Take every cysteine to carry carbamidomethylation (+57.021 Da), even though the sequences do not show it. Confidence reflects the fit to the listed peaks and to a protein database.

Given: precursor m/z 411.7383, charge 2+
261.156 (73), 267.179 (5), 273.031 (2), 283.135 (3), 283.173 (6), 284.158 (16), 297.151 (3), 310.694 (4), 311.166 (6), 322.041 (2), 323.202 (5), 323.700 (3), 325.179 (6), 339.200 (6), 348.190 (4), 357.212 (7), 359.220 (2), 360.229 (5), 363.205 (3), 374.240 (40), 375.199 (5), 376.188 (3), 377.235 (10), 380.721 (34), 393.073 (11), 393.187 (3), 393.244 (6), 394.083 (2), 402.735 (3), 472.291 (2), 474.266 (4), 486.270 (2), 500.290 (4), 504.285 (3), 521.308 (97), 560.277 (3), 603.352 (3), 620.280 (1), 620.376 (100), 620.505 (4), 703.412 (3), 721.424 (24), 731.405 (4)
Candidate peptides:
1. TTVFLNK | 99%
Modifications: none
Calculated monoisotopic mass: 821.4647 Da
Precursor mass error: -3.2 ppm
Matched intensity: 72%
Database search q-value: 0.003
Fragment ions:
y2+	261.16
b3-H2O+	284.16
y5++	310.69
int. TVF	348.19
y3-NH3+	357.21
int. VFL	360.23
y3+	374.24
prec-H2O++	402.74
y4-NH3+	504.29
y4+	521.31
y5-NH3+	603.35
y5+	620.38
y6-H2O+	703.41
y6+	721.42

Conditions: Organism(s): Myxococcus xanthus. Conditions of this sample: material: cells; treatment: biotin 100 µM and cephalexin 35 µg/ml; time: 4 h; medium: 1% CTT liquid medium; extract: streptavidin enrichment of biotinylated proteins, on-bead tryptic digest. Digestion was done with trypsin. Instrument and fragmentation method: Orbitrap Exploris 480, HCD.